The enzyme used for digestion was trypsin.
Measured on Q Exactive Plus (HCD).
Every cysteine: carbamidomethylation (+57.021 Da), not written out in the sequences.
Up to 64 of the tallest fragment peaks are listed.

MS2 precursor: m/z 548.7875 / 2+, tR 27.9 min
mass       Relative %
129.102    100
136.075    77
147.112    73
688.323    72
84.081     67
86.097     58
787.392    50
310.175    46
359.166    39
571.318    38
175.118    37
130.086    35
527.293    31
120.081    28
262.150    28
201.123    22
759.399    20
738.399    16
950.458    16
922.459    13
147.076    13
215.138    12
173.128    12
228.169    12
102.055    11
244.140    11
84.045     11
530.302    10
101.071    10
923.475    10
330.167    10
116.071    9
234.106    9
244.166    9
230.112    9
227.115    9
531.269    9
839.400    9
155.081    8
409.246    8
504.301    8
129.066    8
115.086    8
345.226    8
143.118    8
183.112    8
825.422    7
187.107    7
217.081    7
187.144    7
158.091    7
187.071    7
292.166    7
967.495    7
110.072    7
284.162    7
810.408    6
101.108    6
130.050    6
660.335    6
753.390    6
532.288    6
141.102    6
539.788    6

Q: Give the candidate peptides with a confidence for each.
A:
* SRN[+0.9840]SLEVYK | near certain, 98%

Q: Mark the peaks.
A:
y1	147.112
y2	310.175
y3	409.246
y6	738.399
b2	244.140
b3	359.166
b6	688.323
b7	787.392
b8	950.458
y1-18	129.102
y1-17	130.086
y2-18	292.166
b2-17	227.115
a7	759.399
a8	922.459
int. SL-28	173.128
int. SL-18	183.112
int. SL	201.123
int. SLE	330.167
E-18 immonium	84.045
K-17 immonium	84.081
L/I immonium	86.097
K immonium	101.108
E immonium	102.055
Y immonium	136.075